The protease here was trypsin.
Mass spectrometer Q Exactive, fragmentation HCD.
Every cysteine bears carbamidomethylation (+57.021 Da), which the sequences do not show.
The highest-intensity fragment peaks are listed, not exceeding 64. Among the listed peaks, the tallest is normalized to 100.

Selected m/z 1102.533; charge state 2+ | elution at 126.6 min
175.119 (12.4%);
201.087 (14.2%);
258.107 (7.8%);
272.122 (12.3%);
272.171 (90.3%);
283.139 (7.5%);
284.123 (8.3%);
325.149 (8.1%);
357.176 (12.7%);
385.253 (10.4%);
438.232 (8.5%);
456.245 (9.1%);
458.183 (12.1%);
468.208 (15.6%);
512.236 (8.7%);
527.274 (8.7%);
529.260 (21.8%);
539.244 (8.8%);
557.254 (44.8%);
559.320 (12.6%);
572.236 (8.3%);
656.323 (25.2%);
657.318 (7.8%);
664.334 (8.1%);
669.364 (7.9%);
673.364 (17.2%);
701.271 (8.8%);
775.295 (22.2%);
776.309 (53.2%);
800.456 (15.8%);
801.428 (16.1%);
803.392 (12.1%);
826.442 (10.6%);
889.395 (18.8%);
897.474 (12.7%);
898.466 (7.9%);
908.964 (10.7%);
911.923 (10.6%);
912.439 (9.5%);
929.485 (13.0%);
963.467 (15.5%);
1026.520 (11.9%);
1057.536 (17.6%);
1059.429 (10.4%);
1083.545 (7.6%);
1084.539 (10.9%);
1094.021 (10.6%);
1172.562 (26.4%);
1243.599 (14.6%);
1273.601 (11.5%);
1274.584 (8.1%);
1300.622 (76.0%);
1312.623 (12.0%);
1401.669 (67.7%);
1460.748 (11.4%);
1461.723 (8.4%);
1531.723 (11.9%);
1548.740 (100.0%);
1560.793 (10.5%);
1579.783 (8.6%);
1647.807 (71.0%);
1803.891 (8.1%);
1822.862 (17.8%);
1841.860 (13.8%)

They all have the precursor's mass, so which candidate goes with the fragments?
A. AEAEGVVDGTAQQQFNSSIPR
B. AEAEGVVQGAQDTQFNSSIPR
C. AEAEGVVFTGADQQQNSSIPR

C. Count of matched b and y ions: 14 for A, 15 for B and 21 for C.

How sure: 0.99
Peak assignments: 1548.740 [y14] | 272.171 [y2] | 1300.622 [y12] | 1647.807 [y15] | 1401.669 [y13] | 557.254 [b6] | 1172.562 [y10] | 656.323 [b7] | 529.260 [a6] | 1057.536 [y9] | 673.364 [y6] | 801.428 [y7] | 1243.599 [y11] | 201.087 [b2] | 929.485 [y8] | 357.176 [int AEGV] | 559.320 [y5] | 175.119 [y1] | 272.122 [b3] | 458.183 [b5] | 803.392 [b8] | 1094.021 [prec-NH3^2+] | 385.253 [y3] | 912.439 [y8-NH3] | 539.244 [b6-H2O] | 1803.891 [y17] | 258.107 [int AEG]